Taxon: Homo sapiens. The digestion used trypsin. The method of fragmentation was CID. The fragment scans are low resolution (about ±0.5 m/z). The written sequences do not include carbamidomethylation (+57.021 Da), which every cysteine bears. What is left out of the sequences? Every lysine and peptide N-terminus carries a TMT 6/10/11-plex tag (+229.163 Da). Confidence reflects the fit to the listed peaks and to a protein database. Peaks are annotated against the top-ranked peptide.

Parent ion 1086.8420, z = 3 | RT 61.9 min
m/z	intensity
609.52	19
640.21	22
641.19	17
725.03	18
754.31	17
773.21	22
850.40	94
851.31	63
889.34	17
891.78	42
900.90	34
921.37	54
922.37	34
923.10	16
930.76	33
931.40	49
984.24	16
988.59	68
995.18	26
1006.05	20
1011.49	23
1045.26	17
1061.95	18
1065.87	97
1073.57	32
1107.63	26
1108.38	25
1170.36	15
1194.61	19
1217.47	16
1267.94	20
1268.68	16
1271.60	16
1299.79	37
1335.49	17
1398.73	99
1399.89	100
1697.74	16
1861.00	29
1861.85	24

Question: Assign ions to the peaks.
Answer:
640.21 y5
850.40 y7
921.37 y8
1107.63 y9
1861.00 y15
931.40 y15^2
1045.26 y17^2
1194.61 y20^2
1267.94 y21^2
609.52 b3
1299.79 b9
1398.73 b10
1697.74 b13
995.18 b15^2
1271.60 a9
851.31 y7+i
922.37 y8+i
1399.89 b10+i
1861.85 y15+i

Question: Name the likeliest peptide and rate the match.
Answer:
  SYEDM(ox)IGEEVPSDQYYWAPLAQHER | 0.99

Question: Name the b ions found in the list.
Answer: b3, b9, b10, b13 and b15.

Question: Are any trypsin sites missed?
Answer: No missed cleavages.